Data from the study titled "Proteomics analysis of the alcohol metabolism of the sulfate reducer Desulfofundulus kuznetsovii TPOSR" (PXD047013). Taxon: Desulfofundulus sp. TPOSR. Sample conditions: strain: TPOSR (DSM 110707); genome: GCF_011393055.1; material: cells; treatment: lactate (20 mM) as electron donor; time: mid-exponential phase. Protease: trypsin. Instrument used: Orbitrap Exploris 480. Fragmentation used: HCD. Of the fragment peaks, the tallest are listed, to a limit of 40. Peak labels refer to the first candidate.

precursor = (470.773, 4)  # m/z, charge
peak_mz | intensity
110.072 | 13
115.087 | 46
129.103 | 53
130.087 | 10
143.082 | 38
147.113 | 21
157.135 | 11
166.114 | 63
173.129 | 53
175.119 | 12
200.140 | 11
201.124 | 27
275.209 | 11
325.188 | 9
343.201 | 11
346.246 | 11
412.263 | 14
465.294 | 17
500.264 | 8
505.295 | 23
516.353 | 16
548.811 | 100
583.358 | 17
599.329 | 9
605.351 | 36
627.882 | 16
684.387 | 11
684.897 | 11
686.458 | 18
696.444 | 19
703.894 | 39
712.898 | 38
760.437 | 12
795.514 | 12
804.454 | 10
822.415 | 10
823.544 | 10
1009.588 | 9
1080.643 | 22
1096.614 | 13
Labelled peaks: y1 +K 147.113; y2 +K 275.209; y3 +A 346.246; y5 +GI 516.353; y7 +GI 686.458; y8²⁺ +H 412.263; y10 +GE 1009.588; y10²⁺ 505.295; y11 +S 1096.614; y11²⁺ 548.811; y12²⁺ +L 605.351; y14²⁺ +GT 684.387; y15²⁺ +G 712.898; b2 +AA 143.082; b4 +LS 343.201; y1-H2O 129.103; y1-NH3 130.087; y15-H2O²⁺ 703.894; y16-H2O²⁺ 760.437; b4-H2O 325.188; a2 115.087; LS-CO internal 173.129; AK internal 200.140; LS internal 201.124; imm H 110.072
Candidates: {"AALSLGGTLSGEHGIGIAKK": 0.99}
Molecular formula: C82H142N24O26 | Monoisotopic mass: 1879.0527 Da | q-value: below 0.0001
Apparently also in the isolation window: RLEALLVVADRR [z=3] - y1 175.119; b5 583.358; b6 696.444; b7 795.514; b10 1080.643